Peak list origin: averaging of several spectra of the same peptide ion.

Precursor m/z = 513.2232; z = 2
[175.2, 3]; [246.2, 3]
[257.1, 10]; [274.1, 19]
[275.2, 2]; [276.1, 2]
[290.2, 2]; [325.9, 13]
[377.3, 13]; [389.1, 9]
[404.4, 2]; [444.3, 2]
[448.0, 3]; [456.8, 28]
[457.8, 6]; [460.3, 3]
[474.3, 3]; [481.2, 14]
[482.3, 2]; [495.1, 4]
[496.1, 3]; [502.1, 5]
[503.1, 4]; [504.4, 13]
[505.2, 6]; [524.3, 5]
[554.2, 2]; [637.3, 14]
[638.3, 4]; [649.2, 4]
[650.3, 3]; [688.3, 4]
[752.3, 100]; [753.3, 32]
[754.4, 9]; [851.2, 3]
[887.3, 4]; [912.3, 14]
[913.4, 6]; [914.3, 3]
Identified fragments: 175.2: y(1); 246.2: a(2); 257.1: b(2)-NH3; 274.1: b(2); 290.2: y(2); 377.3: y(3); 389.1: b(3); 456.8: y(7)++; 474.3: a(4); 502.1: b(4); 504.4: precursor-H2O++; 524.3: y(4); 637.3: y(5); 638.3: y(5) iso1; 649.2: b(5); 752.3: y(6); 753.3: y(6) iso1; 851.2: b(7); 912.3: y(7); 913.4: y(7) iso1
Putative peptide: IC[Carbamidomethyl]DLM[Oxidation]SDR (confidence 0.99)
Mods: carbamidomethylation on C2 and oxidation on M5 | Elemental formula: C39H68N12O16S2 | Share of listed intensity explained: 76% | Backbone bonds with an ion: 7 of 7 | Protein match: Glutamate receptor ionotropic, NMDA 2B (Grin2b, Q00960) | Location: 85-92 | Protein's organism: Rattus norvegicus | Residues the ladder does not order: none

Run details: Species sampled: Rattus norvegicus. Fragmented by CID. Low-resolution MS/MS; allow 0.5 m/z on fragment masses.